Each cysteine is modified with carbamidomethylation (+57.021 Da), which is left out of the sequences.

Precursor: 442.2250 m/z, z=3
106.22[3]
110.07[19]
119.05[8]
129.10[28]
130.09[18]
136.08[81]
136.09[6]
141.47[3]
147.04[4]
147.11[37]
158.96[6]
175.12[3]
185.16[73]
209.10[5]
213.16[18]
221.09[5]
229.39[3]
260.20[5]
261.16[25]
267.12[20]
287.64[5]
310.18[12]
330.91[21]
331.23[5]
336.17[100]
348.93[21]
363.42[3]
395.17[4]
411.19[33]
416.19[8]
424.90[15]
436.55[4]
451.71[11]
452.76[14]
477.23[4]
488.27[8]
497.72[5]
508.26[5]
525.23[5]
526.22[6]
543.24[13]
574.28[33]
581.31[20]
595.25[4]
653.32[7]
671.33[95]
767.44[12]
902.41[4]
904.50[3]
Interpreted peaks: imm H at 110.07; y1-H2O at 129.10; y1-NH3 at 130.09; imm Y at 136.08; y1 at 147.11; b2 at 221.09; y2 at 260.20; y3 at 331.23; internal-GEAH at 395.17; p-NH3^3+ at 436.55; y8^2+ at 452.76; y9^2+ at 488.27; b9^2+ at 497.72; y11^2+ at 581.31; y7 at 767.44; y8 at 904.50
Peptide matches:
  YGEAHAEVHAIK: confident, 99%
PTMs: none
Elemental formula: C59H89N17O18
Theoretical neutral mass: 1323.6571 Da
Intensity explained: 32%
Bond coverage: 8 of 11
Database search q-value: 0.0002
Measured neutral mass: 1323.653 Da

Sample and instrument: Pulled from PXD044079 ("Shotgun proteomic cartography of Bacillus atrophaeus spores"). In terms of species, the sample is from Bacillus atrophaeus ATCC 9372. Conditions of this sample: strain: ATCC 9372; material: spores; extract: SDS-PAGE single band, trypsin digest. Digestion of the proteins employed trypsin. Instrument = Q Exactive HF.